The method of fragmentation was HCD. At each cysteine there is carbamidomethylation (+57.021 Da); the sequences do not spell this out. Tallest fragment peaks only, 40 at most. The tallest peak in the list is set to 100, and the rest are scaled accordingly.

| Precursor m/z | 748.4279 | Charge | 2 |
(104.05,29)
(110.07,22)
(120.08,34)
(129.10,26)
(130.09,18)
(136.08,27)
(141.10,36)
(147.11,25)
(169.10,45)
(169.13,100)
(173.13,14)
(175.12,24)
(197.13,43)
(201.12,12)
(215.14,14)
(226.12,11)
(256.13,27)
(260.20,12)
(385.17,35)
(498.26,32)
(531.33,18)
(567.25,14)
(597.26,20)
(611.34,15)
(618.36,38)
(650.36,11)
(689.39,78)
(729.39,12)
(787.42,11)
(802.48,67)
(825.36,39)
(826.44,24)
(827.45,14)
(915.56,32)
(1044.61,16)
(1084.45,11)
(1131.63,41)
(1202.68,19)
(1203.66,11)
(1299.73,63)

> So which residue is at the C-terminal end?
Arginine (R).

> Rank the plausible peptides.
PVPASELLASGVLSR
Confidence in the match: near certain

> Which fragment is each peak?
169.13 a2
689.39 y7
802.48 y8
1299.73 y13
169.10 PA internal
197.13 b2
1131.63 y11
618.36 y6
141.10 PA-CO internal
385.17 PASE internal
915.56 y9
498.26 PASEL internal
256.13 PAS internal
175.12 y1
1202.68 y12
531.33 y5
1044.61 y10
611.34 PASELL internal
173.13 LS-CO internal
201.12 LS internal
650.36 y13++